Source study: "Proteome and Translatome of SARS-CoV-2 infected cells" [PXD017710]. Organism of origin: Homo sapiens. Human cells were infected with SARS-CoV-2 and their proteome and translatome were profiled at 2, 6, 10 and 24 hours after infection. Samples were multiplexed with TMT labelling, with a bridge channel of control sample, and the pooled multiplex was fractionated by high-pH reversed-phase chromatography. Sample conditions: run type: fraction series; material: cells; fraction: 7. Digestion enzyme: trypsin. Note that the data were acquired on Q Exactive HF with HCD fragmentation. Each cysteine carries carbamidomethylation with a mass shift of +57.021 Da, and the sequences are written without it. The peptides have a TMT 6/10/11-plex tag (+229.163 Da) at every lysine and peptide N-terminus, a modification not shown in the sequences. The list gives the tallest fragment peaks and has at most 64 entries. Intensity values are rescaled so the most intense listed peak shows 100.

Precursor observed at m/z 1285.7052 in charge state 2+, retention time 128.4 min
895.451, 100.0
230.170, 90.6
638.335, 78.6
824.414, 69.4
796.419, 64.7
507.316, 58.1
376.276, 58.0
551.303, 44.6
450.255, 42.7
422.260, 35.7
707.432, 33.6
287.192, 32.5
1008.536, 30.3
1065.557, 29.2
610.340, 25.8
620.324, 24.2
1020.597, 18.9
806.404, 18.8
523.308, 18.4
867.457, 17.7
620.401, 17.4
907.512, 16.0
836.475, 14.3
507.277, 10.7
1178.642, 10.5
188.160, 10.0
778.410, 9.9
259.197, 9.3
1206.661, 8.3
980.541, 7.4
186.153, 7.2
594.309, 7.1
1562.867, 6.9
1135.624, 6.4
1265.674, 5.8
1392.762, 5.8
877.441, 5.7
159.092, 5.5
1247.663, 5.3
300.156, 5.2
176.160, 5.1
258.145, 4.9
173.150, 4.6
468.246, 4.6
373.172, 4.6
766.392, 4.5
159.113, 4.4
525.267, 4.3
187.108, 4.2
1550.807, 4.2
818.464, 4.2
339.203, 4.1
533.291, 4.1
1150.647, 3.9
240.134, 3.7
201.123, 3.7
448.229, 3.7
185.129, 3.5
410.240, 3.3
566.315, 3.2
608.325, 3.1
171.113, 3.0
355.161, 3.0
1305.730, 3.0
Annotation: y1 (376.276); y2 (507.316); y3 (620.401); y4 (707.432); y5 (836.475); y6 (907.512); y7 (1020.597); y8 (1135.624); y9 (1206.661); y10 (1305.730); y11 (1392.762); y13 (1562.867); b1 (287.192); b2 (450.255); b3 (551.303); b4 (638.335); b5 (824.414); b6 (895.451); b7 (1008.536); b8 (1065.557); b9 (1178.642); b10 (1265.674); b13 (1550.807); y5-H2O (818.464); b3-H2O (533.291); b4-H2O (620.324); b5-H2O (806.404); b6-H2O (877.441); b10-H2O (1247.663); a1 (259.197); a2 (422.260); a3 (523.308); a4 (610.340); a5 (796.419); a6 (867.457); a7 (980.541); a9 (1150.647); int SV-CO (159.113); int IG (171.113); int AI (185.129); int SV (187.108); int LS (201.123); int GLS-H2O (240.134); int GLS (258.145); int ADL (300.156); int SVAD (373.172); imm(W) (159.092); whole tag (230.170)
Candidate: GYTSWAIGLSVADLAESIMK 0.99
Theoretical neutral mass: 2569.3868 Da
Error: +3.5 ppm
Bond coverage: 19 of 19
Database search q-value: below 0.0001
Species: Homo sapiens
Precursor neutral mass: 2569.396 Da